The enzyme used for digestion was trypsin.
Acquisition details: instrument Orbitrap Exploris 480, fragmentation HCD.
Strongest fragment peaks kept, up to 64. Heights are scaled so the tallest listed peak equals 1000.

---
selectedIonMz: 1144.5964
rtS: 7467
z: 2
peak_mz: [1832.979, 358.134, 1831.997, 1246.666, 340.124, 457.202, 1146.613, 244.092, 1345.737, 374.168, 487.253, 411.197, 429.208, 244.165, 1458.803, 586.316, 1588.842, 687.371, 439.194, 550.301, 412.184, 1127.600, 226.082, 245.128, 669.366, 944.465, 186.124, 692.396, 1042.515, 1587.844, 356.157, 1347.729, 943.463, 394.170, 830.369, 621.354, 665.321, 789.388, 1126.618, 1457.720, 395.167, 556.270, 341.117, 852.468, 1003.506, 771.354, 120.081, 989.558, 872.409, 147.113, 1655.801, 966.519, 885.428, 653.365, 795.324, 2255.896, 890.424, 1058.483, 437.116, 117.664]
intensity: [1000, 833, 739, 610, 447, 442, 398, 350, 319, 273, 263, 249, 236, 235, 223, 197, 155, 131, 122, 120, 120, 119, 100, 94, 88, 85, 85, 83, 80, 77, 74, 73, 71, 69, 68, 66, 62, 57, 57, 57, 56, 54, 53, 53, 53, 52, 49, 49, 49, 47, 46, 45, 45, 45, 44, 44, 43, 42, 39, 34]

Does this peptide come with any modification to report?
No, nothing to report.

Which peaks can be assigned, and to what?
147.113 y1 +K, 244.165 y2 +P, 621.354 y5 +TYL, 692.396 y6 +A, 1246.666 y11, 1345.737 y12 +V, 1458.803 y13 +L, 1587.844 y14 +E, 1831.997 y16 +PF, 244.092 b2 +EN, 358.134 b3 +N, 457.202 b4 +V, 830.369 b7 +PFE, 943.463 b8 +L, 1042.515 b9 +V, 1127.600 y10-H2O, 226.082 b2-H2O, 340.124 b3-H2O, 439.194 b4-H2O, 429.208 a4, 245.128 internal-PF, 356.157 internal-PFE-H2O, 374.168 internal-PFE, 487.253 internal-PFEL, 687.371 internal-PFELVT, 120.081 Imm-F

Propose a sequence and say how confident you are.
ENNVPFELVTPENIATYLPK [0.99]

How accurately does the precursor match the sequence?
The m/z should be 1144.5941 in theory, so the error is +2.0 ppm.

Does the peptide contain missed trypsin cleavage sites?
No, none.

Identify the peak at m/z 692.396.
m/z 692.396 = y6; the last 6 residues (ATYLPK), charge 1+.